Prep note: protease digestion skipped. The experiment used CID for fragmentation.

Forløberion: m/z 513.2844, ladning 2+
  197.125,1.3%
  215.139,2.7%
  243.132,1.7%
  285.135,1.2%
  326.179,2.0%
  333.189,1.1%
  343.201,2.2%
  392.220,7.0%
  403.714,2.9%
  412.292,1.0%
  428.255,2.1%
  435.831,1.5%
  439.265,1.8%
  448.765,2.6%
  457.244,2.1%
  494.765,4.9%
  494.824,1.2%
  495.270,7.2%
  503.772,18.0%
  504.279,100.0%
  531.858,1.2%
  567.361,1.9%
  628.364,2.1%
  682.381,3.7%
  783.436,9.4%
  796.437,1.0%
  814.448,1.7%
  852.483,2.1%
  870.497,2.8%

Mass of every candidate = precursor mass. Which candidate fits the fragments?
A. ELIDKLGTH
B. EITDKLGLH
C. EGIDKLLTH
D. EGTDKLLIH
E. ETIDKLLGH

B. Matched fragment ions of the b and y series: 5 for A, 9 for B, 2 for C, 2 for D and 6 for E.

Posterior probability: 99%
Fragment assignments: a2 (215.139); b2 (243.132); y3 (326.179); y6-NH3^2+ (333.189); y7^2+ (392.220); internal KLGL (412.292); y4 (439.265); y8^2+ (448.765); precursor-H2O^2+ (504.279); y5 (567.361); y6 (682.381); y7 (783.436); b8-H2O (852.483); b8 (870.497)